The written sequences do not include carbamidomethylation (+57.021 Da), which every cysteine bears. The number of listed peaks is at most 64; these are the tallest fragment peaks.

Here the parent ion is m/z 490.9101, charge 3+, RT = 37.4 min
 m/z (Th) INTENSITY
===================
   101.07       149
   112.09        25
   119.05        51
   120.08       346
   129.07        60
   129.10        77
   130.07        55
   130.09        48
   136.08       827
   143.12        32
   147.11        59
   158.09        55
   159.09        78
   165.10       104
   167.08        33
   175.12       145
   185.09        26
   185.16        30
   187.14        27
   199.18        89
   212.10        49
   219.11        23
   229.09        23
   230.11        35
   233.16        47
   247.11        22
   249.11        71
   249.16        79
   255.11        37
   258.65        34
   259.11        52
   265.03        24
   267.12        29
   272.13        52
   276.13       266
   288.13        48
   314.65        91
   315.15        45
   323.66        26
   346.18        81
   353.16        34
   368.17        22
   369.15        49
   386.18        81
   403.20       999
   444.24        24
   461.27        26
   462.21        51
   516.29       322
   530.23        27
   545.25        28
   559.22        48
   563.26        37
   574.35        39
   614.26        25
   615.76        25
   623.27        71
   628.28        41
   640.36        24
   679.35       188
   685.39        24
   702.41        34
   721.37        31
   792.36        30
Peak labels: 101.07 [Q immonium], 112.09 [R-NH3 immonium], 120.08 [F immonium], 136.08 [Y immonium], 158.09 [y1-NH3], 159.09 [W immonium], 175.12 [y1], 212.10 [internal-TQ-H2O], 229.09 [internal-GGN], 230.11 [internal-TQ], 258.65 [y5++], 259.11 [b2-NH3], 272.13 [y2-NH3], 276.13 [b2], 288.13 [internal-WT], 315.15 [internal-QW], 346.18 [y3], 386.18 [y4-NH3], 403.20 [y4], 462.21 [b3], 516.29 [y5], 545.25 [b4-H2O], 563.26 [b4], 679.35 [y6], 792.36 [b6]
Peptide: FQWTTQYIGGNR
Est. probability: 99%
Modified residues: none
Formula: C67H95N19O19
From protein: Uncharacterized protein si:ch1073-126c3.2 (si:ch1073-126c3.2, A0A1S3SDM0)
Residues: 148-159
Protein's organism: Salmo salar
Likely interfering peptide: KLDSITLQINSLK [z=3] - 147.11 [y1], 444.24 [b4], 461.27 [y4], 574.35 [y5], 702.41 [y6]

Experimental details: The sample was sourced from Salmo salar. Experimental condition: material: blood serum. Proteolysis: trypsin. Fragmentation: HCD; instrument: Q Exactive.